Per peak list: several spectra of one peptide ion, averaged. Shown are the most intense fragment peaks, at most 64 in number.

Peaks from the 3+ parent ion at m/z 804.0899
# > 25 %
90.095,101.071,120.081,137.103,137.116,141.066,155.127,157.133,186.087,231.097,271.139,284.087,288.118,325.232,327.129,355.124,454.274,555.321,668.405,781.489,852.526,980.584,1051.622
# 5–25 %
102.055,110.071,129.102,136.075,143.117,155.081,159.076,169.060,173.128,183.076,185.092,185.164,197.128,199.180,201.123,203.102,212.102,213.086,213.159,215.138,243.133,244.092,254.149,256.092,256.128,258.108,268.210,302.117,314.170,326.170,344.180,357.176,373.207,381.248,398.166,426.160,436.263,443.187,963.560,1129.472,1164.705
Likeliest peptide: ANDAAGDGTTTATVLAQAIITEGLK(+8.01) (almost certain, 99%)
PTMs: a heavy SILAC label on K25; Chemical formula: C95[13C]6H172N26[15N]2O39; Matched intensity: 73%; Residues the ladder does not order: A1-N2, D3-A5, G6-V14
What each peak is:
155.127 y1 +K(+8.01)
268.210 y2 +L
325.232 y3 +G
454.274 y4 +E
555.321 y5 +T
668.405 y6 +I
781.489 y7 +I
852.526 y8 +A
980.584 y9 +Q
1051.622 y10 +A
1164.705 y11 +L
186.087 b2 +AN
443.187 b5 +DAA
137.116 y1-H2O
436.263 y4-H2O
963.560 y9-NH3
169.060 b2-NH3
284.087 b3-NH3
355.124 b4-NH3
426.160 b5-NH3
1129.472 b13-H2O
141.066 internal GT-H2O
159.076 internal GT
173.128 internal TV-CO
185.092 internal TT-H2O
185.164 internal VL-CO
197.128 internal IT-H2O
201.123 internal TV
203.102 internal TT
213.086 internal TE-H2O
213.159 internal VL
215.138 internal IT
231.097 internal TE
244.092 internal AGD
258.108 internal DAA
271.139 internal AQA
288.118 internal TEG
326.170 internal ITE-H2O
344.180 internal ITE
373.207 internal TATV
101.071 Imm-Q
102.055 Imm-E

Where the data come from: Organism: Escherichia coli. Fragmentation method: HCD.